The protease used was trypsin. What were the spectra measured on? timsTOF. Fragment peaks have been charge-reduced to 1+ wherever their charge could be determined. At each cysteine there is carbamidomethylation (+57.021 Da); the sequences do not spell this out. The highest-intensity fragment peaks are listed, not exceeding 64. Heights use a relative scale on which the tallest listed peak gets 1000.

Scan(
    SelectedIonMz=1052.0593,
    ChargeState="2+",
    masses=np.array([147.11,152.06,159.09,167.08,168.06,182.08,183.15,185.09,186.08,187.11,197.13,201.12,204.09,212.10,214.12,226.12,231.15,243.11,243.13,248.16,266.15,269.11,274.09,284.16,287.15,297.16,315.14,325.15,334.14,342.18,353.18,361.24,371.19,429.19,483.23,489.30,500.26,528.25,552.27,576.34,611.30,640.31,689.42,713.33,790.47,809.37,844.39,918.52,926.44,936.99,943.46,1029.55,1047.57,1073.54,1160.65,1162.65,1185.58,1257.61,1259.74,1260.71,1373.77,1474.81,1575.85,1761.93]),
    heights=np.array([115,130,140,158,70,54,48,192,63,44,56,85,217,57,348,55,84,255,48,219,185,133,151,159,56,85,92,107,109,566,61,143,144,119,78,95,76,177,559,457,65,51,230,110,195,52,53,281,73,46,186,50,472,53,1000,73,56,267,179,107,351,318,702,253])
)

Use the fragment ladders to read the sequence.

Precursor m/z 1052.0593 at 2+ works out to 2102.104 Da neutral mass.

Beginning at water plus a proton (19.018), read the y ions from the C-terminus:
y1 147.11: +128.09 = K
y2 248.16: +101.05 = T
y3 361.24: +113.08 = L/I
y4 489.30: +128.06 = Q
y5 576.34: +87.04 = S
y6 689.42: +113.08 = L/I
y7 790.47: +101.05 = T
y8 918.52: +128.05 = Q
y9 1047.57: +129.05 = E
y10 1160.65: +113.08 = L/I
y11 1259.74: +99.09 = V
y12 1373.77: +114.03 = N
y13 1474.81: +101.04 = T
y14 1575.85: +101.04 = T
y15 1761.93: +186.08 = W
Spacing between the final y ion and MH+: 341.18 = a gap, not read here

b series, reading in from the N-terminus, initial value a proton (1.007):
b2 214.12: +213.11 = a gap that may be G + R, or N + V (this step gives no order)
b3 342.18: +128.06 = Q
b4 528.25: +186.07 = W
b 844.39: +316.14 = a gap that may be C(+57.02) + R (this step gives no order)
b 943.46: +99.07 = V
b 1185.58: +242.12 = a gap that may be E + L/I, or K + N, or N + Q (this step gives no order)

Combined: [213.11 Da]QWTTNVLEQTLSQLTK. These steps give only the mass of each gap. I and L are not distinguished.

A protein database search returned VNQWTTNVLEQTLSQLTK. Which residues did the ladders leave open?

213.11 = VN (calculated 213.111)
Total: 2102.101 Da calculated, 2102.104 Da from the precursor.

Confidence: 99%
Fragment ions: 147.11 y1; 159.09 imm. W; 201.12 internal-LS; 214.12 b2; 243.11 internal-NQ; 243.13 internal-LE; 248.16 y2; 287.15 internal-QW-CO; 315.14 internal-QW; 325.15 b3-NH3; 342.18 b3; 353.18 internal-LEQ-H2O; 361.24 y3; 371.19 internal-LEQ; 429.19 internal-NQW; 489.30 y4; 528.25 b4; 576.34 y5; 611.30 b5-H2O; 689.42 y6; 713.33 b6-NH3; 790.47 y7; 844.39 b7; 918.52 y8; 926.44 b8-NH3; 936.99 y16-NH3²⁺; 943.46 b8; 1029.55 y9-H2O; 1047.57 y9; 1160.65 y10; 1185.58 b10; 1259.74 y11; 1373.77 y12; 1474.81 y13; 1575.85 y14; 1761.93 y15